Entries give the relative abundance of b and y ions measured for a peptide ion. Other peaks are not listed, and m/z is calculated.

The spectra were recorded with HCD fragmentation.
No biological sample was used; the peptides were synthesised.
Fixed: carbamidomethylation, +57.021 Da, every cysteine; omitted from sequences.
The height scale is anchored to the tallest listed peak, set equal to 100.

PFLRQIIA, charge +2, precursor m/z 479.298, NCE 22
203.139 18 y2
245.128 11 b2
321.690 5 b5^2
358.213 2 b3
378.232 93 b6^2
434.774 100 b7^2
444.282 1 y4
514.314 1 b4
600.383 4 y5
642.372 5 b5
713.467 19 y6
755.456 48 b6
860.535 10 y7
868.540 5 b7

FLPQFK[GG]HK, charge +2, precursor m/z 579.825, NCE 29
147.113 3 y1
261.160 7 b2
284.172 2 y2
401.222 1 y5^2
449.748 100 y6^2
506.290 4 y7^2
526.310 3 y3
673.378 10 y4
801.437 4 y5
898.489 42 y6

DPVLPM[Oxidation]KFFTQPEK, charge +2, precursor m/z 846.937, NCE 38
147.113 14 y1
213.087 47 b2
276.155 8 y2
312.155 100 b3
373.208 62 y3
425.239 13 b4
501.267 4 y4
586.294 4 y9^2
602.314 9 y5
634.821 6 y10^2
749.383 11 y6
896.451 20 y7
1024.546 8 y8
1268.634 7 y10

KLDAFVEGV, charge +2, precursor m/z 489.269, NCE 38
118.086 99 y1
175.108 100 y2
242.186 5 b2
304.150 4 y3
357.213 20 b3
428.250 19 b4
575.319 55 b5
674.387 30 b6
803.430 3 b7
860.451 3 b8

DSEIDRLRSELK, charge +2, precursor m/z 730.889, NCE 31
147.113 75 y1
260.197 100 y2
332.109 10 b3
389.239 8 y3
476.271 94 y4
565.338 15 y9^2
673.375 47 y11^2
985.506 10 b8
1201.581 59 b10
1314.665 27 b11

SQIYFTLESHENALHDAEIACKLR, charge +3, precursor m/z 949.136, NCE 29
175.119 11 y1
216.098 100 b2
329.182 42 b3
492.245 13 b4
576.329 8 y4
606.811 14 y10^2
647.366 6 y5
698.872 4 y12^2
760.450 6 y6
820.415 7 y14^2
888.944 12 y15^2
932.460 34 y16^2
943.439 10 b16^2
960.530 17 y8
996.981 24 y17^2
1053.523 21 y18^2
1075.556 18 y9
1104.047 40 y19^2
1177.582 48 y20^2
1212.615 24 y10
1259.113 54 y21^2
1315.655 26 y22^2
1325.699 6 y11
1396.737 4 y12

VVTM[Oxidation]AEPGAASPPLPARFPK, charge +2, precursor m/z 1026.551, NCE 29
147.113 2 y1
199.144 3 b2
244.166 7 y2
300.192 4 b3
391.234 3 y3
447.227 8 b4
518.264 14 b5
547.335 3 y4
647.307 26 b6
703.401 26 y14^2
715.425 28 y6
767.922 3 y15^2
803.441 3 y16^2
872.418 7 b9
876.959 4 y17^2
925.562 4 y8
927.483 13 y18^2
943.455 6 b10
1022.615 47 y9
1030.487 6 b11
1109.647 19 y10
1180.684 15 y11
1251.721 4 y12
1308.742 4 y13
1405.795 100 y14
1534.838 11 y15
1605.875 8 y16

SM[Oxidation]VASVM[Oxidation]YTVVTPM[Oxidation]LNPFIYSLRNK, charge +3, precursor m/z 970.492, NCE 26
147.113 5 y1
235.075 100 b2
334.143 65 b3
405.180 33 b4
492.212 10 b5
569.324 17 y9^2
591.281 8 b6
617.373 13 y5
738.316 6 b7
780.436 28 y6
804.932 49 y13^2
855.456 18 y14^2
893.520 9 y7
904.990 21 y15^2
954.524 18 y16^2
1005.048 25 y17^2
1086.580 23 y18^2
1137.641 40 y9
1160.097 36 y19^2
1209.632 20 y20^2
1251.684 12 y10
1253.148 47 y21^2
1288.666 37 y22^2
1338.200 19 y23^2
1608.857 27 y13
1709.904 13 y14
1808.973 9 y15

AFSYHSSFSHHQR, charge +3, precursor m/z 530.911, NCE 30
175.119 5 y1
219.113 17 b2
220.622 5 y3^2
289.151 5 y4^2
303.178 8 y2
306.145 8 b3
332.667 3 y5^2
406.202 1 y6^2
440.236 20 y3
449.718 2 y7^2
493.234 25 y8^2
561.763 50 y9^2
577.295 6 y4
606.267 1 b5
643.295 22 y10^2
664.327 8 y5
686.811 100 y11^2
760.345 13 y12^2
811.396 5 y6
898.428 12 y7
985.460 20 y8
1014.432 1 b9
1122.519 1 y9

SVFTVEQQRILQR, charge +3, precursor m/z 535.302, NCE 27
175.119 3 y1
187.108 11 b2
334.176 1 b3
407.256 4 y6^2
471.286 3 y7^2
529.346 4 y4
535.807 11 y8^2
585.341 16 y9^2
635.865 30 y10^2
685.447 4 y5
709.399 100 y11^2
813.505 3 y6
941.564 4 y7

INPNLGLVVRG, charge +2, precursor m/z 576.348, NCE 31
228.134 25 b2
232.140 3 y2
325.187 13 b3
331.209 7 y3
430.277 15 y4
439.230 3 b4
462.785 100 y9^2
519.806 5 y10^2
543.361 8 y5
552.314 2 b5
600.383 45 y6
713.467 21 y7
827.510 14 y8
924.562 64 y9
1038.605 2 y10